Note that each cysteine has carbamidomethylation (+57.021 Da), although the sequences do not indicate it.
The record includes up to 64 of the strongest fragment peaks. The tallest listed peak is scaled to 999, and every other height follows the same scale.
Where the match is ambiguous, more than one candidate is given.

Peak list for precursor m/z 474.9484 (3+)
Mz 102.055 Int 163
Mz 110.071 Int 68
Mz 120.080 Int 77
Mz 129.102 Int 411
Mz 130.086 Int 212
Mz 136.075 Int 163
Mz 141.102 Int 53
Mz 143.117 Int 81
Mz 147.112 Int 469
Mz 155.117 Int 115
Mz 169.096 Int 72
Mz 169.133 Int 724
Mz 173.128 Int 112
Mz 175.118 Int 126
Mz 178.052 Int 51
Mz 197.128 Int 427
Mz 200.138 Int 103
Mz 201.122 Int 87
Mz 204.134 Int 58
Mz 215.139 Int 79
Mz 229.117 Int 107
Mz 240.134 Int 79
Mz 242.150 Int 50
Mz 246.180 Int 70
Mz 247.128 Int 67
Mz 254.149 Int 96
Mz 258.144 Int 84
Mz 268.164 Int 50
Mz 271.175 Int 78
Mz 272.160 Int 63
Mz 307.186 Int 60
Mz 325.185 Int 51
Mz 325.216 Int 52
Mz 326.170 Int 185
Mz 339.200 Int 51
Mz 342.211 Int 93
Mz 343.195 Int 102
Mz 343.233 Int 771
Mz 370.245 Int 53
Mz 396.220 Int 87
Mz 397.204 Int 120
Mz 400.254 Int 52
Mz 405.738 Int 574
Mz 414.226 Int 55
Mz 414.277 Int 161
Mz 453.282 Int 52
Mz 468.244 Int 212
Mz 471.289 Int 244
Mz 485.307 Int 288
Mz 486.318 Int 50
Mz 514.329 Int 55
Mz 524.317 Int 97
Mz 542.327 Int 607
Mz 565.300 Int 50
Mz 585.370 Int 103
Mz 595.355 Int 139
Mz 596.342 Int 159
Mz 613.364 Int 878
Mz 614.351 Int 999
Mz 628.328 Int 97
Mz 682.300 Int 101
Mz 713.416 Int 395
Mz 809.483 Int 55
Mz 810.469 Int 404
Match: KATVAAAPVEAAPVK (99%)
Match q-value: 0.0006 | Species: Dictyostelium discoideum | Measured neutral mass: 1421.823 Da
What each peak is: 147.112 -> y1; 246.180 -> y2; 343.233 -> y3; 485.307 -> y5; 614.351 -> y6; 713.416 -> y7; 810.469 -> y8; 405.738 -> y8 2+; 200.138 -> b2; 400.254 -> b4; 471.289 -> b5; 542.327 -> b6; 613.364 -> b7; 307.186 -> b7 2+; 809.483 -> b9; 129.102 -> y1-H2O; 130.086 -> y1-NH3; 453.282 -> b5-H2O; 524.317 -> b6-H2O; 595.355 -> b7-H2O; 596.342 -> b7-NH3; 514.329 -> a6; 585.370 -> a7; 141.102 -> internal AP-CO; 169.096 -> internal AP; 169.133 -> internal PV-CO; 173.128 -> internal TV-CO; 197.128 -> internal PV; 201.122 -> internal TV; 229.117 -> internal VE; 240.134 -> internal AAP; 242.150 -> internal VAA; 254.149 -> internal ATV-H2O; 268.164 -> internal APV; 272.160 -> internal ATV; 326.170 -> internal PVE; 339.200 -> internal AAPV; 343.195 -> internal ATVA; 397.204 -> internal APVE; 468.244 -> internal PVEAA; 565.300 -> internal PVEAAP; 102.055 -> imm E

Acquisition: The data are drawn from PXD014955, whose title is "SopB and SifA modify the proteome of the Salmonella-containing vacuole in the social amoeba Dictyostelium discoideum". Species listed for the study: Dictyostelium discoideum and Salmonella enterica subsp. enterica serovar Typhimurium str. 14028S. Sample details: fraction: gel slice 4. Cleaved with trypsin. Fragmentation was carried out by HCD, with Q Exactive as the instrument.